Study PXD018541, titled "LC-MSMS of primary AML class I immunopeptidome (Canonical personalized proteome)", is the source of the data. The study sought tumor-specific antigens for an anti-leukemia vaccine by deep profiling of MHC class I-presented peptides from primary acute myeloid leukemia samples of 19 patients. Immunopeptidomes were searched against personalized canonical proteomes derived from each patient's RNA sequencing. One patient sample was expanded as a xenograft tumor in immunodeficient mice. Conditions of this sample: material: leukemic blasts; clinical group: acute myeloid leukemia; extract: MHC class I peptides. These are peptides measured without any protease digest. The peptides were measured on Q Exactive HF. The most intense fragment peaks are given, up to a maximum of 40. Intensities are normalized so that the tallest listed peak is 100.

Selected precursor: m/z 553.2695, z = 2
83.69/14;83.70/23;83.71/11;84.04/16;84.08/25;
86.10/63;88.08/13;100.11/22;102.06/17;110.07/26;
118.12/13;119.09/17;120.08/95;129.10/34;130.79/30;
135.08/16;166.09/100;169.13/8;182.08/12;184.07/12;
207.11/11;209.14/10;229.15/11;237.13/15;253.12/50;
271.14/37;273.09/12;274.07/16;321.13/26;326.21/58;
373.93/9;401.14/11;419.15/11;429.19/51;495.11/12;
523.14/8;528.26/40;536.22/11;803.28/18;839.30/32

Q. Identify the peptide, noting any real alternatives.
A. YQHVPVESF
Certainty: 0.95

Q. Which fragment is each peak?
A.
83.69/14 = none;83.70/23 = none;83.71/11 = none;84.04/16 = E-H2O immonium;84.08/25 = none;
86.10/63 = none;88.08/13 = none;100.11/22 = none;102.06/17 = E immonium;110.07/26 = H immonium;
118.12/13 = none;119.09/17 = none;120.08/95 = F immonium;129.10/34 = none;130.79/30 = none;
135.08/16 = none;166.09/100 = y1;169.13/8 = none;182.08/12 = none;184.07/12 = none;
207.11/11 = none;209.14/10 = none;229.15/11 = none;237.13/15 = none;253.12/50 = y2;
271.14/37 = none;273.09/12 = none;274.07/16 = none;321.13/26 = none;326.21/58 = none;
373.93/9 = none;401.14/11 = none;419.15/11 = none;429.19/51 = b3;495.11/12 = none;
523.14/8 = none;528.26/40 = b4;536.22/11 = none;803.28/18 = none;839.30/32 = none

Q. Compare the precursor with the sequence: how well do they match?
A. The calculated m/z comes out at 553.2693, for an error of +0.4 ppm.

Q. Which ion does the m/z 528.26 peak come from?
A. It is b4 at m/z 528.26: the first 4 residues (YQHV), charge 1+.

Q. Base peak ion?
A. Ion y1 is the peak at m/z 166.09: the last residue (F), charge 1+.